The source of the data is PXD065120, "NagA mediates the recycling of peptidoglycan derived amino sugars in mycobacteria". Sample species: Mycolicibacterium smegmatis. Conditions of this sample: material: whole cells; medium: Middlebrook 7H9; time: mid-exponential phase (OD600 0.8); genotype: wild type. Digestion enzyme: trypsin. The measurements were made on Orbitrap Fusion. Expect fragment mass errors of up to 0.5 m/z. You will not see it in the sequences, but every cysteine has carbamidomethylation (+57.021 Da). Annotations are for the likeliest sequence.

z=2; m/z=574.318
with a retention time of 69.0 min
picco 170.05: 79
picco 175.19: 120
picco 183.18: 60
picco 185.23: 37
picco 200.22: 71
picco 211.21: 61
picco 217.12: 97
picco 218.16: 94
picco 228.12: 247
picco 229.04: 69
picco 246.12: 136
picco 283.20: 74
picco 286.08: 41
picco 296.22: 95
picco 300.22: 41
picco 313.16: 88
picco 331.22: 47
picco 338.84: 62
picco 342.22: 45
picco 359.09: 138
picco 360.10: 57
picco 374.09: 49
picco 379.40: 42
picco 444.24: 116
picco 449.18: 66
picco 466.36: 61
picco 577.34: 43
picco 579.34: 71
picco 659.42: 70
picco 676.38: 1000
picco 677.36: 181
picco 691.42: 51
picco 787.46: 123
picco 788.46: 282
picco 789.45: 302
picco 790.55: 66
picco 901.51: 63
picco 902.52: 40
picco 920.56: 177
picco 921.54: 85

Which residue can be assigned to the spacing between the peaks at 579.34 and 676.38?
The residue mass of proline (P) is 97.05, which matches the gap of 97.04.

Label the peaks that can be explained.
175.19 (y1) | 200.22 (a3) | 228.12 (b3) | 286.08 (y2-NH3) | 331.22 (a4) | 338.84 (y5++) | 359.09 (b4) | 444.24 (a5) | 449.18 (y3-NH3) | 466.36 (y3) | 579.34 (y4) | 659.42 (y5-NH3) | 676.38 (y5) | 677.36 (y5 iso1) | 789.45 (y6) | 790.55 (y6 iso1) | 920.56 (y7) | 921.54 (y7 iso1)

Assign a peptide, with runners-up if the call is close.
{"GGIMLPIYQR": "99%"}